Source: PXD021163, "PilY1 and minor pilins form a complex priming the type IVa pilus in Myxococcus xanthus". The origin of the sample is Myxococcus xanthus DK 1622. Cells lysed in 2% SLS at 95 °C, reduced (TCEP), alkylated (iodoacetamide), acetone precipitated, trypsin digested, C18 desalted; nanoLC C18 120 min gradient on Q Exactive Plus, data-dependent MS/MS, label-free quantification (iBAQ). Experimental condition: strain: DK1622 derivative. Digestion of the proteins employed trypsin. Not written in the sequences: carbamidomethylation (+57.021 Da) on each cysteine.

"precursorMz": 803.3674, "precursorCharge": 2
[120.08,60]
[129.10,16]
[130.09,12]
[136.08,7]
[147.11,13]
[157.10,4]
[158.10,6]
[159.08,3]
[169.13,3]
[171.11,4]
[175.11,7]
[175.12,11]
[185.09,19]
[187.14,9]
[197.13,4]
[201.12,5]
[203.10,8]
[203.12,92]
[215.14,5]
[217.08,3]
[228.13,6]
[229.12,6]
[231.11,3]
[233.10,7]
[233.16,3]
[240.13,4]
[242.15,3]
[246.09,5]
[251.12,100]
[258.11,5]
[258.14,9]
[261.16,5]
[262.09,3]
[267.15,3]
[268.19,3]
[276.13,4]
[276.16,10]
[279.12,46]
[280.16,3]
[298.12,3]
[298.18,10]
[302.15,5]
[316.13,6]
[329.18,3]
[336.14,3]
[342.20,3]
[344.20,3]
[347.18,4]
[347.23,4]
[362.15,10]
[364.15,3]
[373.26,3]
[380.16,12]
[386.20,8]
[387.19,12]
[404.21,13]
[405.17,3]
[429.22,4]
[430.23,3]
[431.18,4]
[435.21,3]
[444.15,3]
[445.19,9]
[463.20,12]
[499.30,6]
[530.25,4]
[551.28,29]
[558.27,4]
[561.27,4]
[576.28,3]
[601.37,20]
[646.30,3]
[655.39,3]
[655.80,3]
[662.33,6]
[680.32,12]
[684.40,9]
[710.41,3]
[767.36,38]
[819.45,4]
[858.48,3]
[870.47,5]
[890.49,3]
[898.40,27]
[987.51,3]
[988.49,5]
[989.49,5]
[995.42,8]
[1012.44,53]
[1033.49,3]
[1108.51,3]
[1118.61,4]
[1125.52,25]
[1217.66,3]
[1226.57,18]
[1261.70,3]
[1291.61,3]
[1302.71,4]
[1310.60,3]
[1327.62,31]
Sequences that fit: {"FMTTLNMSEFQEK": "almost certain"}
Modifications: none
Elemental formula: C70H108N16O23S2
Theoretical neutral mass: 1604.7215 Da
Precursor mass error: -0.8 ppm
Peak labels:
- y1, 147.11
- y2, 276.16
- y3, 404.21
- y4, 551.28
- y5, 680.32
- y6, 767.36
- y7, 898.40
- y8, 1012.44
- y9, 1125.52
- y10, 1226.57
- y11, 1327.62
- b2, 279.12
- b3, 380.16
- y1-H2O, 129.10
- y1-NH3, 130.09
- y2-H2O, 258.14
- y3-H2O, 386.20
- y3-NH3, 387.19
- y8-NH3, 995.42
- y9-NH3, 1108.51
- y11-NH3, 1310.60
- y11-NH3(2+), 655.80
- b3-H2O, 362.15
- b4-H2O, 463.20
- b5-H2O, 576.28
- a2, 251.12
- int(TT-H2O), 185.09
- int(TL-CO), 187.14
- int(TL-H2O), 197.13
- int(TT), 203.10
- int(TL), 215.14
- int(SE), 217.08
- int(LN), 228.13
- int(MT), 233.10
- int(NM), 246.09
- int(QE), 258.11
- int(FQ), 276.13
- int(TLN), 329.18
- int(SEF), 364.15
- int(EFQ), 405.17
- int(TTLN), 430.23
- F immonium, 120.08